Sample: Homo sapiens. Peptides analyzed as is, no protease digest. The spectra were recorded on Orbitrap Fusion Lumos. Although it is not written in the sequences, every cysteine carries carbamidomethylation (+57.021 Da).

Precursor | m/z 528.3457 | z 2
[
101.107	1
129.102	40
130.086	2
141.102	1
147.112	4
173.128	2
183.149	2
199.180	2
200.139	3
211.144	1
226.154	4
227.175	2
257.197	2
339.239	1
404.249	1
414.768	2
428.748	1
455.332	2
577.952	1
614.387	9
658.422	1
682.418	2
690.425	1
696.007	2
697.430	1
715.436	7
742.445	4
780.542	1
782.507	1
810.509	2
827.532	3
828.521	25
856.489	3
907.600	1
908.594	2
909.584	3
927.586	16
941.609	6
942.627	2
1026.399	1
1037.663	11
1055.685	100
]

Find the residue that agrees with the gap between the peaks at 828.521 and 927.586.
With a residue mass of 99.068, valine (V) matches the gap of 99.065.

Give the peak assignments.
101.107: a1 | 129.102: y1-H2O | 130.086: y1-NH3 | 147.112: y1 | 211.144: b2-NH3 | 339.239: internal PIK | 404.249: y3 | 414.768: y7²⁺ | 614.387: y5 | 697.430: y6-H2O | 715.436: y6 | 780.542: b7 | 810.509: y7-H2O | 828.521: y7 | 909.584: b8 | 927.586: y8 | 1055.685: p

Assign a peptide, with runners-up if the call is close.
  KVLTPIKEK: very high, 99%